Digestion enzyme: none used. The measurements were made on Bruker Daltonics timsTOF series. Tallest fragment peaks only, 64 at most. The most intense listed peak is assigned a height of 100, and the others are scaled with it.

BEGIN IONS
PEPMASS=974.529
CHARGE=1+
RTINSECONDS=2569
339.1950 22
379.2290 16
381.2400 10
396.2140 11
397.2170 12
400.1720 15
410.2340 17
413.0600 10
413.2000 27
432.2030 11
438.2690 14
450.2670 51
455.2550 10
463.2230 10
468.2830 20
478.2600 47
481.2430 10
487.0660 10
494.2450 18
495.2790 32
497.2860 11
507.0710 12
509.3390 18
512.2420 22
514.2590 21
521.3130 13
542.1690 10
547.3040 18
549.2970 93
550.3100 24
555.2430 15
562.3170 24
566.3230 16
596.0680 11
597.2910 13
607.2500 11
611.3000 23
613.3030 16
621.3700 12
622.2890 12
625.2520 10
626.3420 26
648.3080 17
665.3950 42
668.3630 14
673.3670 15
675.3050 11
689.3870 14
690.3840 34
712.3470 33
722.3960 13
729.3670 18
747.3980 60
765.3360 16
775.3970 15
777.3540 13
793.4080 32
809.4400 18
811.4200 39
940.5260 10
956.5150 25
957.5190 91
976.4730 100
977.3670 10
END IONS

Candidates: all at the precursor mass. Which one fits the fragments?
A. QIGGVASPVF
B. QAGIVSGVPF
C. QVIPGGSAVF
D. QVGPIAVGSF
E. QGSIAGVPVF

Option D, QVGPIAVGSF. Matched b and y ions: 2 for A, 1 for B, 4 for C, 7 for D and 2 for E.

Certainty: 99%
Ion assignments: 549.30 = b6-NH3 | 957.52 = prec-NH3 | 747.40 = y8 | 478.26 = b5-NH3 | 665.40 = b7 | 690.38 = y7 | 495.28 = b5 | 956.52 = prec-H2O | 550.31 = b6-NH3+i | 339.20 = internal GPIA | 729.37 = y8-H2O | 809.44 = b9 | 566.32 = b6 | 438.27 = internal PIAVG | 722.40 = b8 | 381.24 = internal PIAV